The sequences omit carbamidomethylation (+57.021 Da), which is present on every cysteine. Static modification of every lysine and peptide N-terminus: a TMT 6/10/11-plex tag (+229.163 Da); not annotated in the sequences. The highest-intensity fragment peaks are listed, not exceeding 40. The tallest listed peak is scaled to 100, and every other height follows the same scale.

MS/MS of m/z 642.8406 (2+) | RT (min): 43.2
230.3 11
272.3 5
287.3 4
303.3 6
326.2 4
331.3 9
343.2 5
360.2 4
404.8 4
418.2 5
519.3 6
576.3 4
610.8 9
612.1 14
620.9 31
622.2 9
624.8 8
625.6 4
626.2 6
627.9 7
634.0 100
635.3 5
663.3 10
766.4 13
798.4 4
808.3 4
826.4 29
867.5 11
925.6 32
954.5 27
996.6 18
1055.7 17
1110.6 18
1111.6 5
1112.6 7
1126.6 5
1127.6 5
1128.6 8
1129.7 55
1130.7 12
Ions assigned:
| m/z | ion |
|---|---|
| 634.0 | parent-H2O 2+ |
| 925.6 | b7 |
| 826.4 | b6 |
| 954.5 | y9 |
| 1110.6 | b9 |
| 996.6 | b8 |
| 766.4 | y7 |
| 867.5 | y8 |
| 663.3 | b5 |
| 331.3 | b1 |
| 622.2 | y5 |
| 303.3 | a1 |
| 519.3 | b3 |
| 272.3 | y2-NH3 |
| 343.2 | y3-NH3 |
| 418.2 | b2 |
| 1111.6 | b9 M+1 |
| 576.3 | b4 |
| 360.2 | y3 |
| 798.4 | a6 |
Likeliest peptide: TSTGSYVANR, probability 0.99
Mods: only the fixed ones | Formula: C51[13C]4H90N15[15N]O19 | Theoretical neutral mass: 1283.6673 Da | Precursor error: -0.5 ppm | Bond coverage: 9 of 9 | From protein: proteasome endopeptidase complex (PAPYR_6527, A0ABQ8UHD8) | Position in protein: 44-53 | Protein's organism: Paratrimastix pyriformis

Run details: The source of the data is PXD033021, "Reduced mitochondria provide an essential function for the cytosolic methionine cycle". Organism(s): Paratrimastix pyriformis. The sample: material: cells; tmt channels: differential centrifugation subcellular fractions (LOPIT). Proteins were cut into peptides with trypsin. Which instrument and fragmentation? Orbitrap Fusion and CID. Fragment m/z values are accurate only to about 0.5.